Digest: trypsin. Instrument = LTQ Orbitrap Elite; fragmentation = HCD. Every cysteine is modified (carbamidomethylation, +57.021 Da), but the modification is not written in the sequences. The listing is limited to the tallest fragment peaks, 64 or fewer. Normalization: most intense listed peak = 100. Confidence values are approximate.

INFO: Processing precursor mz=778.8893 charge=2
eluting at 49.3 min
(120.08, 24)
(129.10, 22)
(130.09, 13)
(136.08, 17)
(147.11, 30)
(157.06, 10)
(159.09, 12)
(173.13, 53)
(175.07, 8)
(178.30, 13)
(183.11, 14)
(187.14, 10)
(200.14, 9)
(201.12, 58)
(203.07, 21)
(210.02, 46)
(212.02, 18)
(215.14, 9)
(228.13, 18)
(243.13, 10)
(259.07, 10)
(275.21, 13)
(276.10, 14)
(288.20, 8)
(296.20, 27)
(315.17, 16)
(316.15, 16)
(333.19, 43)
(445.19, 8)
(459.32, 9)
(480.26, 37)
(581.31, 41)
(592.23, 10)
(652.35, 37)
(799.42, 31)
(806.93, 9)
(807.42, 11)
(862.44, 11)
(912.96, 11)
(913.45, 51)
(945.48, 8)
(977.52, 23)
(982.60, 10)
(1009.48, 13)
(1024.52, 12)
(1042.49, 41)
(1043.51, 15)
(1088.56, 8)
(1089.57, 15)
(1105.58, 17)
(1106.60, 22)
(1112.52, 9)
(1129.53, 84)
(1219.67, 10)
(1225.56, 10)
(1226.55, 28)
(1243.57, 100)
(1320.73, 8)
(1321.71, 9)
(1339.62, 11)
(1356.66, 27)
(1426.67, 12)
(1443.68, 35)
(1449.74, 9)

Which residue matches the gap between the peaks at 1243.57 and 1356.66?
The distance between the peaks is 113.09, which fits the residue mass of leucine or isoleucine (L/I), 113.08.

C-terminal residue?
Lysine (K).

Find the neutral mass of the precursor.
(m/z − 1.00728) × 2 = 1555.764 Da.

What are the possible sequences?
{"ISLNSENFATFWK": 0.99}

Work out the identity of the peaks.
1243.57: y10
1129.53: y9
201.12: b2
173.13: a2
913.45: y7
333.19: y2
1042.49: y8
581.31: y4
480.26: y3
652.35: y5
1443.68: y12
799.42: y6
147.11: y1
1226.55: y10-NH3
296.20: b3-H2O
1356.66: y11
120.08: F immonium
129.10: y1-H2O
228.13: int(LN)
315.17: int(SLN)
183.11: b2-H2O
130.09: y1-NH3
159.09: W immonium
1426.67: y12-NH3
1339.62: y11-NH3
1225.56: y10-H2O
200.14: int(LN-CO)

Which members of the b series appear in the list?
b2.

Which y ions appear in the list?
y1, y2, y3, y4, y5, y6, y7, y8, y9, y10, y11 and y12.

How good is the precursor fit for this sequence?
The calculated m/z is 778.8908, so the error is -2.0 ppm.